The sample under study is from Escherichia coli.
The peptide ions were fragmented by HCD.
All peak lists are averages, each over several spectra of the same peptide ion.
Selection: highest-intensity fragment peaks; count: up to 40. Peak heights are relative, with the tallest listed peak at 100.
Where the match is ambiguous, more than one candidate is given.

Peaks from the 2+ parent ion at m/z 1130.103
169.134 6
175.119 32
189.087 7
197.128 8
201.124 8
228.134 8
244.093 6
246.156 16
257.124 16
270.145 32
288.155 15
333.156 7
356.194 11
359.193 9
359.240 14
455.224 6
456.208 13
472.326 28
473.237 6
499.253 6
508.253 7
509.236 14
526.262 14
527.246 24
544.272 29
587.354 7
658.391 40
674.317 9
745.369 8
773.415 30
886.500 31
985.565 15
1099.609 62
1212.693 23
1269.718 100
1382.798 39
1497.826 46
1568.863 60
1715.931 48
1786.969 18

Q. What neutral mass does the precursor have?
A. 2258.191 Da, from (m/z − 1.00728) × 2.

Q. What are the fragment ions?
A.
- y1+, 175.119
- y2+, 246.156
- y3+, 359.240
- y4+, 472.326
- y5+, 587.354
- y6+, 658.391
- y7+, 773.415
- y8+, 886.500
- y9+, 985.565
- y10+, 1099.609
- y11+, 1212.693
- y12+, 1269.718
- y13+, 1382.798
- y14+, 1497.826
- y15+, 1568.863
- y16+, 1715.931
- y17+, 1786.969
- b2+, 189.087
- b3+, 288.155
- b4+, 359.193
- b5+, 473.237
- b6+, 544.272
- b3-H2O+, 270.145
- b5-H2O+, 455.224
- b5-NH3+, 456.208
- b6-H2O+, 526.262
- b6-NH3+, 527.246
- b7-NH3+, 674.317
- int. TV, 201.124
- int. IN, 228.134
- int. ANA, 257.124
- int. NAF, 333.156
- int. VANA, 356.194

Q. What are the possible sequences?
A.
* STVANAFADLGINVIDADIIAR, 99%

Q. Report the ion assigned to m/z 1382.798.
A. m/z: 1382.798 | Ion: y13+ | Description: the last 13 residues (LGINVIDADIIAR), charge 1+

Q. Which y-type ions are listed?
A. y1, y2, y3, y4, y5, y6, y7, y8, y9, y10, y11, y12, y13, y14, y15, y16 and y17.